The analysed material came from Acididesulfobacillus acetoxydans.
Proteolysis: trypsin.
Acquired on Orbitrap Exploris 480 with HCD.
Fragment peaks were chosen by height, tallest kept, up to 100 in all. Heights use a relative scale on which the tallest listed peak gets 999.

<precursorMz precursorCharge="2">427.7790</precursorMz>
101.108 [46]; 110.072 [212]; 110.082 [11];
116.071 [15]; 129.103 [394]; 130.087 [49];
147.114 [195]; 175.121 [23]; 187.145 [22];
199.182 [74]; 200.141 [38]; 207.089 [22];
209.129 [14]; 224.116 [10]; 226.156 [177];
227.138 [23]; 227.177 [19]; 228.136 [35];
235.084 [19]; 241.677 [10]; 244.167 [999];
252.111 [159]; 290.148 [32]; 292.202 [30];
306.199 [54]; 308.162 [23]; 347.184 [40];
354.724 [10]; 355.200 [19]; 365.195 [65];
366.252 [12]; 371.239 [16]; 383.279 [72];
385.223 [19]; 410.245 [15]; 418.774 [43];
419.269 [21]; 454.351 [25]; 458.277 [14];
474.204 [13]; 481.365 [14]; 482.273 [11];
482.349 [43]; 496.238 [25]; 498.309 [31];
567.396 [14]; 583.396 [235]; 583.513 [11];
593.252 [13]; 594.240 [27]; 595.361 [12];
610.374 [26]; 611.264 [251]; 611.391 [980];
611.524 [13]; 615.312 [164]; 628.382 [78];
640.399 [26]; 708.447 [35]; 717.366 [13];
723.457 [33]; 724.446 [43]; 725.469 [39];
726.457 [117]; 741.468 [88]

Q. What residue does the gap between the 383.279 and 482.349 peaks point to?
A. Delta = 99.070; match: valine (V) (residue mass 99.068).

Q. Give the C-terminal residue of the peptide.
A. Lysine (K).

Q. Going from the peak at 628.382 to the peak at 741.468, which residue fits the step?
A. The observed gap, 113.086, agrees with the residue mass of leucine or isoleucine (L/I), 113.084.

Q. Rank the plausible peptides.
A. IIRVEPK
Certainty: 0.99

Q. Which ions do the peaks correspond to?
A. 147.114: y1, 244.167: y2, 628.382: y5, 741.468: y6, 371.239: y6(2+), 227.177: b2, 383.279: b3, 482.349: b4, 241.677: b4(2+), 611.391: b5, 306.199: b5(2+), 708.447: b6, 354.724: b6(2+), 129.103: y1-18, 130.087: y1-17, 226.156: y2-18, 227.138: y2-17, 355.200: y3-18, 610.374: y5-18, 723.457: y6-18, 724.446: y6-17, 366.252: b3-17, 199.182: a2, 454.351: a4, 583.396: a5, 418.774: precursor-18(2+), 419.269: precursor-17(2+), 385.223: int(RVE), 482.273: int(RVEP), 498.309: int(IRVE), 101.108: imm K
Apparently also in the isolation window: HNIMDPK/2 at m/z 427.72, with 252.111: b2, 365.195: b3, 496.238: b4, 611.264: b5, 717.366: y6